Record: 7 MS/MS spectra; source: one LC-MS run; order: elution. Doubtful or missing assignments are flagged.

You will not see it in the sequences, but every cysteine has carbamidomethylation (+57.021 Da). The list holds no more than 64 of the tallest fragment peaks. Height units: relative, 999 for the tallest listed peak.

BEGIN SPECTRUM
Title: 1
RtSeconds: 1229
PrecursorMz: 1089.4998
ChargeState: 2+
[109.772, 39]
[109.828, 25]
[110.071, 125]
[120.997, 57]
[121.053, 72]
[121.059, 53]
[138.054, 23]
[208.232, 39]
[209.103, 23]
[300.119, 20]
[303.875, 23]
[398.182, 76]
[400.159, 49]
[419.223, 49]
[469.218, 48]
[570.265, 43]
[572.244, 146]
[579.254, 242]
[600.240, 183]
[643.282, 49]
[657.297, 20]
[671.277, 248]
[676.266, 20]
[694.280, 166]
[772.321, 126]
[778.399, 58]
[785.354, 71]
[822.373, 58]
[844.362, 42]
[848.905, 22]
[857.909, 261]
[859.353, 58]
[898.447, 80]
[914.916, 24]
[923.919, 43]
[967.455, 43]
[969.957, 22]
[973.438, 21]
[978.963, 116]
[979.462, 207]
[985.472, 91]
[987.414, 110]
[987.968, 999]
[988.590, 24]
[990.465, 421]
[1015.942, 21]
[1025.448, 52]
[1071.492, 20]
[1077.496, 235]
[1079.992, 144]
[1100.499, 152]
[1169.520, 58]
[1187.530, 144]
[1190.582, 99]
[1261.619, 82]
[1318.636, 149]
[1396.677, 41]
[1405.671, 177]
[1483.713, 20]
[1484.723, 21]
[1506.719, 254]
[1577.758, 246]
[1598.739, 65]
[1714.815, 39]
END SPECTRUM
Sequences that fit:
- SDPYHATSGALSPAKDCGSQK at M+1 [very high, 99%]
Identified fragments:
- y19++, 987.97
- y9, 990.47
- y17++, 857.91
- y15, 1506.72
- b6, 671.28
- y16, 1577.76
- y5, 579.25
- y10, 1077.50
- y19-NH3++, 979.46
- b5, 600.24
- y14, 1405.67
- y6, 694.28
- b11, 1100.50
- y13, 1318.64
- a5, 572.24
- precursor-H2O++, 1079.99
- b12, 1187.53
- b7, 772.32
- Imm-H, 110.07
- y19-H2O++, 978.96
- b10, 987.41
- y11, 1190.58
- y12, 1261.62
- int PYH, 398.18
- b16, 1598.74
- y7, 822.37
- b12-H2O, 1169.52
- b8, 859.35
- y4, 419.22
- a6, 643.28
- int PYHA, 469.22
- int PYHAT, 570.27
- y17, 1714.82
- int HA, 209.10
- y17-H2O++, 848.91
- b15 isotope, 1484.72
- y9-NH3, 973.44
- b20++, 1015.94
- b15, 1483.71
- int PYHATS, 657.30
- b3, 300.12
- y6-H2O, 676.27

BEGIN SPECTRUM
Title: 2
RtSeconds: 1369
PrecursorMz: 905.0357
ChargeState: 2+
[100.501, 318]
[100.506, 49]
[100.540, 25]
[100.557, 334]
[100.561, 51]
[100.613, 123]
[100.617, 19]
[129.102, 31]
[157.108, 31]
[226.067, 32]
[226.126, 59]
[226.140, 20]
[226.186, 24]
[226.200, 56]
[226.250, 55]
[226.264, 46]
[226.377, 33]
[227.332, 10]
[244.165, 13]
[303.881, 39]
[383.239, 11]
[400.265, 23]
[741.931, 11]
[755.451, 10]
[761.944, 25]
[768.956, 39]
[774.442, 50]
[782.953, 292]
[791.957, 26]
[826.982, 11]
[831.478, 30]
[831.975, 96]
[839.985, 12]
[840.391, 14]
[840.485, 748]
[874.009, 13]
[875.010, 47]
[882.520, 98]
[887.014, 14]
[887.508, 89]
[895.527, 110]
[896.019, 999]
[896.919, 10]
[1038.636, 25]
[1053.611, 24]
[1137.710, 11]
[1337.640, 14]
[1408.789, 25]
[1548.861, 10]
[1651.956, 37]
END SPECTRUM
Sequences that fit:
- RGKNNTVGLIQLNRPK at M+1 [high, 90%]
Identified fragments:
- precursor-NH3++, 896.02
- b14++, 782.95
- precursor-H2O++, 895.53
- b15++ isotope, 831.98
- b14-NH3++, 774.44
- y15, 1651.96
- y1-H2O, 129.10
- b15++, 831.48
- b13, 1408.79
- y9, 1038.64
- b10, 1053.61
- y3, 400.27
- y2, 244.17
- y3-NH3, 383.24
- y10, 1137.71
- y6, 755.45

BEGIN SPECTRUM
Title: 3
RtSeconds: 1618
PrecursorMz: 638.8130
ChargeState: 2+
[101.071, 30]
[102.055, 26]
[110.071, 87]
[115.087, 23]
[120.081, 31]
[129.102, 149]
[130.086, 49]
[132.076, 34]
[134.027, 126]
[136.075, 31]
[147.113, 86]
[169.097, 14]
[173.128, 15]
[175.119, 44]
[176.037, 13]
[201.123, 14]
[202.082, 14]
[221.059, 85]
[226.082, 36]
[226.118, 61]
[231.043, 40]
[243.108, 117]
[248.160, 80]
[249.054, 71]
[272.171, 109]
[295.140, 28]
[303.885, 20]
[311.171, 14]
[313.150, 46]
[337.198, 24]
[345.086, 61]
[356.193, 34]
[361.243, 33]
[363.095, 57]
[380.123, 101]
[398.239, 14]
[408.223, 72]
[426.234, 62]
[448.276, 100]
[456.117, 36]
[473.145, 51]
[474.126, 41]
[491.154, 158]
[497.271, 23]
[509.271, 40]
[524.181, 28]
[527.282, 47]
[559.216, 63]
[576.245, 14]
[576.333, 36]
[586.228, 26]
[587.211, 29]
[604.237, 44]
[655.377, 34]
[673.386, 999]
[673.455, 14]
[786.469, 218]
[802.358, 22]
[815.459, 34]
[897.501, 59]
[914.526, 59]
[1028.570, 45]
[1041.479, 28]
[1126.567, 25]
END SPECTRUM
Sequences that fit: no confident match

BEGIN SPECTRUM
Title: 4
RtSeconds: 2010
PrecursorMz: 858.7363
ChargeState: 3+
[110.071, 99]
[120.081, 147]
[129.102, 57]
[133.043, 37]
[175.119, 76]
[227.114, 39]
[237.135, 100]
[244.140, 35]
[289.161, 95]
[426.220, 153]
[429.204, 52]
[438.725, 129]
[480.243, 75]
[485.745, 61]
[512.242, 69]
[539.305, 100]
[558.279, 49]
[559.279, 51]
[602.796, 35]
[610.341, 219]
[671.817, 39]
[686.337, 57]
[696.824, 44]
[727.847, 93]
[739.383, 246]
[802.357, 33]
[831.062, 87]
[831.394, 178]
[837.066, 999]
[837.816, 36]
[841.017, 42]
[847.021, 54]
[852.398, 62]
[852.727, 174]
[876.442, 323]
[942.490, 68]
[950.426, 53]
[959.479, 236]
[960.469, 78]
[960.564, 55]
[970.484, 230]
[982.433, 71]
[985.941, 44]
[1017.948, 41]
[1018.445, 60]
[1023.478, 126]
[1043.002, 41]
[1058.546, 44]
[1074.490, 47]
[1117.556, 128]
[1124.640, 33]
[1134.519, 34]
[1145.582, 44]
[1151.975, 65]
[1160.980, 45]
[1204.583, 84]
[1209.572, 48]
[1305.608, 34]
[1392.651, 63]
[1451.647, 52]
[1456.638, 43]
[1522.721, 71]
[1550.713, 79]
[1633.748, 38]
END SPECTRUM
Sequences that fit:
- SRWQQGNIFSCSVM(+15.99)HEALHNR at M+1 [very high, 99%]
Identified fragments:
- precursor-CH4SO+++, 837.07
- y7, 876.44
- y6, 739.38
- y8-CH4SO, 959.48
- b8, 970.48
- y5, 610.34
- precursor-NH3+++, 852.73
- y3, 426.22
- Imm-F, 120.08
- y7++, 438.73
- b9, 1117.56
- y8, 1023.48
- y4, 539.31
- Imm-H, 110.07
- y2, 289.16
- b10, 1204.58
- b13, 1550.71
- y1, 175.12
- y8-CH4SO++, 480.24
- b16++, 982.43
- a13, 1522.72
- y8++, 512.24
- a8, 942.49
- y12-CH4SO, 1392.65
- precursor-H2O+++, 852.40
- b8++, 485.75
- b17++ isotope, 1018.45
- b5, 686.34
- b7++, 429.20
- b12, 1451.65
- b9++, 559.28
- b4, 558.28
- y10, 1209.57
- b18++, 1074.49
- y9-CH4SO, 1058.55
- y10-CH4SO, 1145.58
- y12, 1456.64
- b17++, 1017.95
- b2-NH3, 227.11
- b14-CH4SO, 1633.75
- Imm-C(cam), 133.04
- b2, 244.14
- b10++, 602.80
- y11-CH4SO, 1305.61
- y13++, 802.36

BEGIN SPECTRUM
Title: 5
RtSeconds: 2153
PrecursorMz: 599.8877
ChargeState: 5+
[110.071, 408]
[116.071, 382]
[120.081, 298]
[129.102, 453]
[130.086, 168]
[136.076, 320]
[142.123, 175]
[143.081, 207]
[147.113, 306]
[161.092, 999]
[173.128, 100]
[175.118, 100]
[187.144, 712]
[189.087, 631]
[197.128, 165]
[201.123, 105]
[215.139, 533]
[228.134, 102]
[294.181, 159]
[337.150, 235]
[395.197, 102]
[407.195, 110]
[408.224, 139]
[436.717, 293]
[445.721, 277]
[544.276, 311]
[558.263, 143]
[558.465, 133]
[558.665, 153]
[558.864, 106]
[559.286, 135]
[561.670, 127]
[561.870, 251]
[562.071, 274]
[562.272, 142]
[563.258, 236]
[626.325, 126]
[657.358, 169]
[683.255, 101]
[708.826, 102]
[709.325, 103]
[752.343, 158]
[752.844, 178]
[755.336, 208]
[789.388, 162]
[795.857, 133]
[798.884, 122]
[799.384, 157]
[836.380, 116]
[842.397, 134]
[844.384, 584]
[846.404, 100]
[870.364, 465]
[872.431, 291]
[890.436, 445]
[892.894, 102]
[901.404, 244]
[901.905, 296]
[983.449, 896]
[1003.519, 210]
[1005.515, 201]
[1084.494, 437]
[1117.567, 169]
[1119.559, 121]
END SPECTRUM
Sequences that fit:
- TSPGDRVTYTINPSSHCNPNHLSYFK at M+3 [high, 90%]
Identified fragments:
- a2, 161.09
- b2, 189.09
- y14++, 844.38
- y1-H2O, 129.10
- Imm-H, 110.07
- Imm-Y, 136.08
- y4, 544.28
- y1, 147.11
- Imm-F, 120.08
- y15++ isotope, 901.91
- y24^5 2nd isotope, 562.07
- y24^5 isotope, 561.87
- y15++, 901.40
- y14+++, 563.26
- y8, 1005.52
- y12++ isotope, 752.84
- y5, 657.36
- y1-NH3, 130.09
- y2, 294.18
- y12++, 752.34
- y24^5 3rd isotope, 562.27
- y13++, 795.86
- y24^5, 561.67
- int PGDRVT, 626.33
- y9, 1119.56
- y11++ isotope, 709.33
- y11++, 708.83
- y15-NH3++, 892.89
- int PSSHCN, 683.26

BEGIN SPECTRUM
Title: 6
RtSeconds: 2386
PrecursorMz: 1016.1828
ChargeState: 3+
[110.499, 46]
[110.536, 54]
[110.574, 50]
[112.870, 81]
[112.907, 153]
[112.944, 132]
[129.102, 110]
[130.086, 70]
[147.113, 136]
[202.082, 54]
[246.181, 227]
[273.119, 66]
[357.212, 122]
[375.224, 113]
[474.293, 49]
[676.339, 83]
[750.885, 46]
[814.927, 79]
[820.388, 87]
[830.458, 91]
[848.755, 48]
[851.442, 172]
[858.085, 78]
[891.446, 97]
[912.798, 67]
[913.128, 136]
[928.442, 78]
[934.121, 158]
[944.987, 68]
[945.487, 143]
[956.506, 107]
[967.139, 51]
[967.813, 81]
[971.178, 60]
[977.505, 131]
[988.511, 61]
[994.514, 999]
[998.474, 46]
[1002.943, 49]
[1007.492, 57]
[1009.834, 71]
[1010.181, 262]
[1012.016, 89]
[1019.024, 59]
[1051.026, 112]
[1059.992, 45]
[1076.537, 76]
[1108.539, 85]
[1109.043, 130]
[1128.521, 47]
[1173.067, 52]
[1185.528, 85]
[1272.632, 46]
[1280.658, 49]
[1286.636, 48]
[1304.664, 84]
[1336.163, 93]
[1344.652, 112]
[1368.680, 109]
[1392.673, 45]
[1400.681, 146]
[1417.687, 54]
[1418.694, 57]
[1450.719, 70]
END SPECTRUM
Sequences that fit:
- DRVALSNM(+15.99)NVIDRKPYPDDENLVEVK at M+1 [high, 90%]
Identified fragments:
- precursor-CH4SO+++, 994.51
- precursor-NH3+++, 1010.18
- y2, 246.18
- y14++, 851.44
- b24++, 1400.68
- y8, 945.49
- y1, 147.11
- y25+++, 977.51
- b19++ isotope, 1109.04
- y3-H2O, 357.21
- y3, 375.22
- b18++, 1051.03
- b12, 1344.65
- y1-H2O, 129.10
- b23++, 1336.16
- y7, 830.46
- b19++, 1108.54
- b14++, 814.93
- precursor-H2O+++, 1009.83
- y1-NH3, 130.09
- b16++, 944.99
- y12 isotope, 1418.69
- y12, 1417.69
- b20++, 1173.07
- y4, 474.29
- b12-CH4SO, 1280.66
- b22++, 1286.64
- b13++, 750.89

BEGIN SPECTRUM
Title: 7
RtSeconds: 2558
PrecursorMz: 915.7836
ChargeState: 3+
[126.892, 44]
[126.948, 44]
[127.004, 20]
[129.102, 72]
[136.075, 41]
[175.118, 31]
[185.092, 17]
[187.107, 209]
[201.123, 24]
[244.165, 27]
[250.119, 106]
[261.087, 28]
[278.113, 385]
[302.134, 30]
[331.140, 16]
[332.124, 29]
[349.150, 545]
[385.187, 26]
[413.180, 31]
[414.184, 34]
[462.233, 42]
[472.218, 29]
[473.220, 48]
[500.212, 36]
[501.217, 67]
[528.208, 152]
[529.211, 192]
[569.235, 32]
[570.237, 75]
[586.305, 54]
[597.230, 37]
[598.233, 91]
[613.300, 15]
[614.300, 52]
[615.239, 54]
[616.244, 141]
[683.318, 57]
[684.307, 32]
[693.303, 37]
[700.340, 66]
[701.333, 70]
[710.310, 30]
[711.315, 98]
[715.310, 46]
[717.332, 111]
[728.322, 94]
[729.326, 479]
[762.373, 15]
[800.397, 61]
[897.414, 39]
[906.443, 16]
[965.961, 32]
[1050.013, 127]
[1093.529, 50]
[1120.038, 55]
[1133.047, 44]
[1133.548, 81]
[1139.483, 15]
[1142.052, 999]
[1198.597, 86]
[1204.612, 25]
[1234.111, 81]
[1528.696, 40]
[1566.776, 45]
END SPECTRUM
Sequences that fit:
- NYALPSPATTEGGSLTPVRDSPCTPR at M+1 [high, 90%]
Identified fragments:
- y22++, 1142.05
- b3, 349.15
- b2, 278.11
- y20++, 1050.01
- y6, 717.33
- a2, 250.12
- y23++, 1198.60
- y24++, 1234.11
- y22-NH3++, 1133.55
- y15++, 800.40
- y21++, 1093.53
- y22-H2O++, 1133.05
- b4, 462.23
- Imm-Y, 136.08
- y18++, 965.96
- y1, 175.12
- b3-NH3, 332.12
- b2-NH3, 261.09
- int SL, 201.12
- int PS, 185.09
- b3-H2O, 331.14
- y17-H2O++, 906.44

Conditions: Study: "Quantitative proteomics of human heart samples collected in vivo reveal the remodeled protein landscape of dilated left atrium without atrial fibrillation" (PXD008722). The material is from Homo sapiens. Deep label-free proteomics of cardiac biopsies taken during mitral valve surgery from patients with mitral valve regurgitation and dilated left atrium but no atrial fibrillation, comparing right atrium, left atrium and left ventricle. These runs cover only right atrial biopsies from three individuals, each pre-fractionated into 12 high-pH fractions. Recorded for this sample: material: right atrium biopsy; clinical group: mitral valve regurgitation; fraction: 4. Proteolysis was carried out with trypsin. Acquisition details: instrument Q Exactive, fragmentation HCD.